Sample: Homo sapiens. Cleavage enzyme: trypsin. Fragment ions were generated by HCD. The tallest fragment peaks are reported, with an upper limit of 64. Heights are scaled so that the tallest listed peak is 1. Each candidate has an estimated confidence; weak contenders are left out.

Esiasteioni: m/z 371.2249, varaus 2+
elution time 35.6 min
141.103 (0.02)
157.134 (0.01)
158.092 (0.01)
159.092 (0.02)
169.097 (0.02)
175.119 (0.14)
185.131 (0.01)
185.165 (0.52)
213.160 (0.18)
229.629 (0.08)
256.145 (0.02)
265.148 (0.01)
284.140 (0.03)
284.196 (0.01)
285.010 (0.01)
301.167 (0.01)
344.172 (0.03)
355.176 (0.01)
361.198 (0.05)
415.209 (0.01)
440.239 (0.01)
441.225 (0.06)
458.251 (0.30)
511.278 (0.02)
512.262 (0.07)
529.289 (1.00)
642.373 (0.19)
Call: VIAPWR
Posterior probability: 0.99
Runners-up: none close
Modified residues: none | Molecular formula: C36H56N10O7 | Matched intensity: 95% | Protein: Argininosuccinate synthase (ASS1, P00966) | Taxon: Homo sapiens
Ion assignments: 141.10 is internal AP-CO, 158.09 is y1-NH3, 159.09 is Imm-W, 169.10 is internal AP, 175.12 is y1, 185.17 is a2, 213.16 is b2, 256.15 is internal PW-CO, 265.15 is y4++, 284.14 is internal PW, 284.20 is b3, 344.17 is y2-NH3, 355.18 is internal APW, 361.20 is y2, 440.24 is y3-H2O, 441.23 is y3-NH3, 458.25 is y3, 511.28 is y4-H2O, 512.26 is y4-NH3, 529.29 is y4, 642.37 is y5